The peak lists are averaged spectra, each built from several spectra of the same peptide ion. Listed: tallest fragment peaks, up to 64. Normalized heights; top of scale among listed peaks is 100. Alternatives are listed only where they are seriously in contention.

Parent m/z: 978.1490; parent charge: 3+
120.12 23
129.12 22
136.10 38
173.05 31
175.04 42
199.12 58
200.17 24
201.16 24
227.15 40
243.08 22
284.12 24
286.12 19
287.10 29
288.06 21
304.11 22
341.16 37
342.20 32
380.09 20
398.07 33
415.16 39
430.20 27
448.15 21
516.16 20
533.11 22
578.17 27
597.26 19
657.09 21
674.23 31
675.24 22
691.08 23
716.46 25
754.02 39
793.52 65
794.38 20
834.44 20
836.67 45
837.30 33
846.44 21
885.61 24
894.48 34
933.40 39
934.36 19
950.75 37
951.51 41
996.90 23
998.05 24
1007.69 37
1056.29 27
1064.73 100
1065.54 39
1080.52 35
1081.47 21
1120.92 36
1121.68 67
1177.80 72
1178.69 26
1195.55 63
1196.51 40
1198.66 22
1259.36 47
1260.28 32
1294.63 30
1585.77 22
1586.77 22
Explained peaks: y1 +R = 175.04 | y4 +AAL = 430.20 | y7++ +EVT = 380.09 | y8 +S = 846.44 | y9 +S = 933.40 | y10 +F = 1080.52 | y11 +D = 1195.55 | y12 +V = 1294.63 | y13++ +H = 716.46 | y15 +PG = 1585.77 | y15++ = 793.52 | y16++ +S = 836.67 | y17++ +D = 894.48 | y18++ +I = 950.75 | y19++ +L = 1007.69 | y21++ +IN(deam) = 1121.68 | y23++ +YL = 1259.36 | b2 +DG = 173.05 | b3 +N = 287.10 | b4 +Q = 415.16 | b5 +Y = 578.17 | y3-H2O = 341.16 | y17-H2O++ = 885.61 | b4-NH3 = 398.07 | b6-NH3 or b12++ = 674.23 | imm F = 120.12 | imm Y = 136.10 | y9 M+1 = 934.36 | y10 M+1 = 1081.47 | y11 M+1 = 1196.51 | y15 M+1 = 1586.77
Best match: DGNQYLIN(deam)LIDSPGHVDFSSEVTAALR
Confidence in the match: near certain, 99%
Share of listed intensity explained: 51%

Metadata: The origin of the sample is Zea mays. Peptide fragmentation: HCD. Fragments were measured at unit resolution, so match them within 0.5 m/z.